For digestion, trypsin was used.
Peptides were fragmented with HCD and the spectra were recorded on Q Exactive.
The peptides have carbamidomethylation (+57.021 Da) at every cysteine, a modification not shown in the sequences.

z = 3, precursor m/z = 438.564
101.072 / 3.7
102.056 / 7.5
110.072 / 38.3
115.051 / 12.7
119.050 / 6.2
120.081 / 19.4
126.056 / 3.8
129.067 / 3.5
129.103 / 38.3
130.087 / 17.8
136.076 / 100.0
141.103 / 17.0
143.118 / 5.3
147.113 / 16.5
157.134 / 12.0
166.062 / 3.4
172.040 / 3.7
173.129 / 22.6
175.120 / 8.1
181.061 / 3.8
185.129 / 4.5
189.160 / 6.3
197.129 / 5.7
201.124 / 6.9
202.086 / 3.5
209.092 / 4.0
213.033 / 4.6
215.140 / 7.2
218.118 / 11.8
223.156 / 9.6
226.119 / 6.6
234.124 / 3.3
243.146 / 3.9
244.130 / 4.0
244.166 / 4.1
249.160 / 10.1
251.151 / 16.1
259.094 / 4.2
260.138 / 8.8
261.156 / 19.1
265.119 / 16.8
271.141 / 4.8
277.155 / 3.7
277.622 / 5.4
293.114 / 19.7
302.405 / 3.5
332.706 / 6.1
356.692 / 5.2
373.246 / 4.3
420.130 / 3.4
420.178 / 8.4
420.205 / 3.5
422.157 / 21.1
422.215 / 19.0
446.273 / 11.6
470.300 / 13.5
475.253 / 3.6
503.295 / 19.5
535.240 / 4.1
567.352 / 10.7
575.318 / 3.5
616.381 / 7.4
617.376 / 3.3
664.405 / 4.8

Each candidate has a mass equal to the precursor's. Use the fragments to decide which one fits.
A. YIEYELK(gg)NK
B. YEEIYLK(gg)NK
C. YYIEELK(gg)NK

B, namely YEEIYLK(gg)NK. Number of matched b and y ions: 5 for A, 7 for B and 4 for C.

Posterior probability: 99%
Assignments: {"102.056": "E immonium", "129.103": "y1-H2O", "130.087": "y1-NH3", "136.076": "Y immonium", "147.113": "y1", "243.146": "y2-H2O", "244.130": "y2-NH3", "261.156": "y2", "265.119": "a2", "293.114": "b2", "422.157": "b3", "503.295": "y3", "535.240": "b4", "616.381": "y4"}